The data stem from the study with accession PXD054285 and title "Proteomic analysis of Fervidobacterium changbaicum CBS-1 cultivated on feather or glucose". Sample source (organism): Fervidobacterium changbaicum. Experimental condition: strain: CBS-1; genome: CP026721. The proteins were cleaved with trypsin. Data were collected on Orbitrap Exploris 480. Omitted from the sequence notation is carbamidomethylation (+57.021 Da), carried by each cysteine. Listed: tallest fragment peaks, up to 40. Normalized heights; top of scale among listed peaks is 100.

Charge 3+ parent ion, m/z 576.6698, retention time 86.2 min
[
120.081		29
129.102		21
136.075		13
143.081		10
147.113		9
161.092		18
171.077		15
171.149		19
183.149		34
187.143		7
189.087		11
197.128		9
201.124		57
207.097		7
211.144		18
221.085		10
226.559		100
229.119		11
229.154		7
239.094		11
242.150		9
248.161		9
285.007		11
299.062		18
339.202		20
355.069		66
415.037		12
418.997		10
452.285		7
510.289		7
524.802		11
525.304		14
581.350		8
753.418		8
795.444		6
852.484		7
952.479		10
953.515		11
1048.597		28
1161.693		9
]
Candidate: DLPLQLPVVKDYVTK (0.99)
Mods: none
Molecular formula: C81H134N18O23
Protein match: DegT/DnrJ/EryC1/StrS family aminotransferase (CBS1_09345, A0ABX5QUT8)
Residues: 275-289
Species: Fervidobacterium changbaicum
Precursor neutral mass: 1726.988 Da
Stretches of unproven order: D1-L2, P3-Q5, P7-V8, K10-D11, Y12-V13
Assignments:
147.113 y1
248.161 y2
510.289 y4
753.418 y6
852.484 y7
1048.597 y9
524.802 y9++
1161.693 y10
581.350 y10++
229.119 b2
129.102 y1-H2O
201.124 a2
339.202 int PLQ
452.285 int LPLQ
136.075 imm Y
525.304 y9++ isotope